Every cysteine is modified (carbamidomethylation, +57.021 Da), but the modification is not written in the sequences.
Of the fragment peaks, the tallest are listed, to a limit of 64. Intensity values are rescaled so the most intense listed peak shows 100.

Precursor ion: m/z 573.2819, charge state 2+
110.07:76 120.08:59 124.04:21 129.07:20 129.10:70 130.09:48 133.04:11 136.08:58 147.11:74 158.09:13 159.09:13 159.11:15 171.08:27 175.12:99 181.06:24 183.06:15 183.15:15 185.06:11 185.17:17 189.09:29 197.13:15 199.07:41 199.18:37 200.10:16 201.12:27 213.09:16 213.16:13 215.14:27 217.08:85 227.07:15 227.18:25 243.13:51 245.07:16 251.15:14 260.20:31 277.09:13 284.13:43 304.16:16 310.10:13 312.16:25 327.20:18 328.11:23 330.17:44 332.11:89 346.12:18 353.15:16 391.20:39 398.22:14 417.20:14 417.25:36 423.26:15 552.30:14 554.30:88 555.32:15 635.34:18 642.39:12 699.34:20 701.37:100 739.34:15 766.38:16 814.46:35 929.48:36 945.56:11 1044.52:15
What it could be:
1. TDDLFHLER (secure, 99%)
Modifications: none; Chemical formula: C50H76N14O17; Error: -1.8 ppm; Share of listed intensity explained: 47%; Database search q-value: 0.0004; Precursor neutral mass: 1144.549 Da
Marked peaks:
m/z 110.07: immonium H
m/z 120.08: immonium F
m/z 158.09: y1-NH3+
m/z 175.12: y1+
m/z 189.09: a2+
m/z 199.07: b2-H2O+
m/z 215.14: internal LE-CO
m/z 217.08: b2+
m/z 243.13: internal LE
m/z 251.15: internal HL
m/z 304.16: y2+
m/z 332.11: b3+
m/z 398.22: internal LFH
m/z 417.25: y3+
m/z 554.30: y4+
m/z 701.37: y5+
m/z 814.46: y6+
m/z 929.48: y7+
m/z 1044.52: y8+

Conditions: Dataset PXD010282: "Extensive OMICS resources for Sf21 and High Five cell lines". Species listed for the study: Spodoptera frugiperda and Trichoplusia ni. enzyme=trypsin. Peaks come from MaxQuant's processed lists, in which most multiply charged fragments are given as 1+.